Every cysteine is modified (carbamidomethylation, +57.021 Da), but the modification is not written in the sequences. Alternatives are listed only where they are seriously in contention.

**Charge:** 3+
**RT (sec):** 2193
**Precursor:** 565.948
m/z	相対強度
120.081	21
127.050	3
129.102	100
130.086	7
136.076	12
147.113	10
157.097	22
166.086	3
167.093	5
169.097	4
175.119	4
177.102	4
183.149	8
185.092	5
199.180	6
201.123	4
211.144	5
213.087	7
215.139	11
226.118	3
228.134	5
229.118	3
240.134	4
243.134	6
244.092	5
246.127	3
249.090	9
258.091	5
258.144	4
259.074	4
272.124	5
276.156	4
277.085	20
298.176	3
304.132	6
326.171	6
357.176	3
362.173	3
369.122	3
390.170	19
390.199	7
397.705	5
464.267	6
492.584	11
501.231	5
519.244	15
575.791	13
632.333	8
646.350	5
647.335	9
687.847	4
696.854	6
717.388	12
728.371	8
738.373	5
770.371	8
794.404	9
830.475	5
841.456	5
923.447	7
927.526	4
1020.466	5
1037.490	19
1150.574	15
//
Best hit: GVM[Oxidation]EIINEFKENEK
Confidence: 0.99
Modified residues: oxidation on M3
Molecular formula: C73H118N18O26S
Monoisotopic mass: 1694.8185 Da
Explained intensity: 72%
Cleavages seen: 12 of 13
Observed mass: 1694.822 Da
Order taken from the database: G1-V2
Peak labels:
147.11: y1
276.16: y2
390.20: y3
519.24: y4
647.34: y5
794.40: y6
397.71: y6++
923.45: y7
1037.49: y8
1150.57: y9
575.79: y9++
632.33: y10++
696.85: y11++
770.37: y12++
157.10: b2
304.13: b3
130.09: y1-NH3
258.14: y2-H2O
501.23: y4-H2O
1020.47: y8-NH3
687.85: y11-H2O++
738.37: y12-CH4SO++
240.13: b3-CH4SO
129.10: a2
215.14: int. EI-CO
228.13: int. IN
243.13: int. EI
244.09: int. NE
249.09: int. M[Oxidation]E-CO
259.07: int. M[Oxidation]E-H2O
277.09: int. M[Oxidation]E
357.18: int. INE
390.17: int. M[Oxidation]EI
120.08: imm(F)

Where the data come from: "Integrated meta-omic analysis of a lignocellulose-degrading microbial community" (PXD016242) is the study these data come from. Recorded for this sample: organism: SEM1b microbial consortium (Ruminiclostridium thermocellum, Coprothermobacter proteolyticus, Methanothermobacter thermautotrophicus and others); material: cells from culture; medium: spruce cellulose medium; time: 23 h. The proteins underwent trypsin digestion. Data were collected with HCD fragmentation on Q Exactive.